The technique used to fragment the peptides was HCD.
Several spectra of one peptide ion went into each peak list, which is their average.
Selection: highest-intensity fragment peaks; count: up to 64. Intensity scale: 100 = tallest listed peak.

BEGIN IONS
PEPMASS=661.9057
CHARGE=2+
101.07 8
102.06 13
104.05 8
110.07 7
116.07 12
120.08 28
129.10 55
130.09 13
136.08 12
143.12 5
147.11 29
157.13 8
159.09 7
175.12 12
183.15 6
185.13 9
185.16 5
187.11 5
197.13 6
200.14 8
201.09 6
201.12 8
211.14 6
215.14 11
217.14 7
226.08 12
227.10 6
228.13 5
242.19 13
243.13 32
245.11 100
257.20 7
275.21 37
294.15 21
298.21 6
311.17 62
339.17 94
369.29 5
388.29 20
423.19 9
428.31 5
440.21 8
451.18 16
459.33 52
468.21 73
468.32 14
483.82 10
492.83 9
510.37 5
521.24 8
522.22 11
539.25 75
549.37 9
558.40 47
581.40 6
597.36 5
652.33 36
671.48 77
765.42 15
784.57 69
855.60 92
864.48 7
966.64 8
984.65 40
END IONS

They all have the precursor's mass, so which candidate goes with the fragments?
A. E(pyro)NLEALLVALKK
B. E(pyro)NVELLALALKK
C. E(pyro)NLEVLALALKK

Choice A (E(pyro)NLEALLVALKK). The counts of b and y ions that match are 19 for A, 7 for B and 13 for C.

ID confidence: 0.99
Marked peaks: E immonium = 102.06; y1-H2O = 129.10; y1-NH3 = 130.09; y1 = 147.11; int AL-CO = 157.13; int AL = 185.13; int NL-CO = 200.14; int EA = 201.09; int LE-CO = 215.14; b2 = 226.08; int NL = 228.13; int LK = 242.19; int LE = 243.13; y2-H2O = 257.20; y2 = 275.21; int ALL = 298.21; a3 = 311.17; b3 = 339.17; y3 = 388.29; y8^2+ = 428.31; a4 = 440.21; b4-NH3 = 451.18; y4 = 459.33; b4 = 468.21; y9-H2O^2+ = 483.82; y9^2+ = 492.83; b5-H2O = 521.24; b5-NH3 = 522.22; b5 = 539.25; y10^2+ = 549.37; y5 = 558.40; b6 = 652.33; y6 = 671.48; b7 = 765.42; y7 = 784.57; y8 = 855.60; b8 = 864.48; y9-H2O = 966.64; y9 = 984.65